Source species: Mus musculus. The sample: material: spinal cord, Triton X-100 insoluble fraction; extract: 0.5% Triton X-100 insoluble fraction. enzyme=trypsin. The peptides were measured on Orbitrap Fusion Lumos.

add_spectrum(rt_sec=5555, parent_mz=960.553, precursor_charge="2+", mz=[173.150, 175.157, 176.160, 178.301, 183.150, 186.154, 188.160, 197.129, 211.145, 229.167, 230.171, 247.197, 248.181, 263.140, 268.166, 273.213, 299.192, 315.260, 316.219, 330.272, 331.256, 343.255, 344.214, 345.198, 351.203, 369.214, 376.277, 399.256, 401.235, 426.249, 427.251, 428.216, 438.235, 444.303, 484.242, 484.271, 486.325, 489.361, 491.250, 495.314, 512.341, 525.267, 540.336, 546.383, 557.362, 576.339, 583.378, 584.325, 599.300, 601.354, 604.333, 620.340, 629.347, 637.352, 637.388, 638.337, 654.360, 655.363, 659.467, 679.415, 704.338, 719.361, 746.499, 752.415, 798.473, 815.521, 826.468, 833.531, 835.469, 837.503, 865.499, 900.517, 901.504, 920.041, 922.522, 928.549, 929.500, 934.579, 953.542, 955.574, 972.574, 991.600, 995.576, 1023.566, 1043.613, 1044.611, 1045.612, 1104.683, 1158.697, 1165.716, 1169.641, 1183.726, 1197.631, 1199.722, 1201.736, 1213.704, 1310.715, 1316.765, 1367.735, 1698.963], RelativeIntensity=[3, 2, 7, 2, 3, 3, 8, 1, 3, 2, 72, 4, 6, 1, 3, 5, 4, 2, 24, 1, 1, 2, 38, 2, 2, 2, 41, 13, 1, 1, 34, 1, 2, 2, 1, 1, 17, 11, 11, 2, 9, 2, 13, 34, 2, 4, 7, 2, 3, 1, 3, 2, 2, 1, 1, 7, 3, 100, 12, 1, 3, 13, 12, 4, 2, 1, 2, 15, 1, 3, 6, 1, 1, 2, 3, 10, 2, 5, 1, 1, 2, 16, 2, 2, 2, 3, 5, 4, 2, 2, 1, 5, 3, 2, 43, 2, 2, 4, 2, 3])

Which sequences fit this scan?
[TMT6plex]-NM[Oxidation]IDPLGTSSLGLK[TMT6plex]
P(correct): 0.99
Also possible: nothing close

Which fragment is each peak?
- b4-CH4SO, 655.363
- tag ion, 230.171
- y10, 1201.736
- y1, 376.277
- b1, 344.214
- y3, 546.383
- b2-CH4SO, 427.251
- a1, 316.219
- y8, 991.600
- y6, 833.531
- b4, 719.361
- b3-CH4SO, 540.336
- y5, 746.499
- y4, 659.467
- b2, 491.250
- y2, 489.361
- prec-CH4SO 2+, 928.549
- b6-CH4SO, 865.499
- y7, 934.579
- y10-H2O, 1183.726
- b5-CH4SO, 752.415
- y9, 1104.683
- a3, 576.339
- y11, 1316.765
- int(PLG), 268.166
- b7-CH4SO, 922.522
- b3, 604.333
- b10-CH4SO, 1197.631
- b8-CH4SO, 1023.566
- int(PLGT), 369.214
- b12-CH4SO, 1367.735
- b11-CH4SO, 1310.715
- b6, 929.500
- a6, 901.504
- y6-H2O, 815.521

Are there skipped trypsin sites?
The peptide contains none.

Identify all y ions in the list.
y1, y2, y3, y4, y5, y6, y7, y8, y9, y10 and y11.